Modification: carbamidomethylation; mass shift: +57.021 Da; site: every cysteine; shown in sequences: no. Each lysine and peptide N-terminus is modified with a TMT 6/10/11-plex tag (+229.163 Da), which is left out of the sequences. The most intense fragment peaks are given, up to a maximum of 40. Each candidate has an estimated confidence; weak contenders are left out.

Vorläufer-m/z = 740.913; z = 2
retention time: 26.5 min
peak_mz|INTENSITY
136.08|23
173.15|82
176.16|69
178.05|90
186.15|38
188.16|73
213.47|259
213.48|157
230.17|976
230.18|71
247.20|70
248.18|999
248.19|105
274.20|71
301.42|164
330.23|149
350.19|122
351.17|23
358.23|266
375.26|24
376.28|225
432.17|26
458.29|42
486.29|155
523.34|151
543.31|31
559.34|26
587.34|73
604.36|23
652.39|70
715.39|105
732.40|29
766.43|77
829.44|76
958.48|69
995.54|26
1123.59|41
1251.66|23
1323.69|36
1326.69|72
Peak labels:
376.28 → y1
523.34 → y2
652.39 → y3
766.43 → y4
995.54 → y6
1123.59 → y7
358.23 → b1
486.29 → b2
587.34 → b3
715.39 → b4
829.44 → b5
958.48 → b6
330.23 → a1
458.29 → a2
559.34 → a3
732.40 → precursor-NH3++
230.17 → whole tag
Candidate sequences: {"QQTQNEFK": "99%"}
Modified residues: only the fixed ones
Molecular formula: C59[13C]8H107N15[15N]2O20
Calculated mass: 1479.8087 Da
Protein: Selenocysteine insertion sequence-binding protein 2 (Secisbp2, Q3U1C4)
Species: Mus musculus
Stretches of unproven order: none

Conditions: The specimen is from Mus musculus. Proteins were digested with trypsin. Instrument = Q Exactive HF; fragmentation = HCD.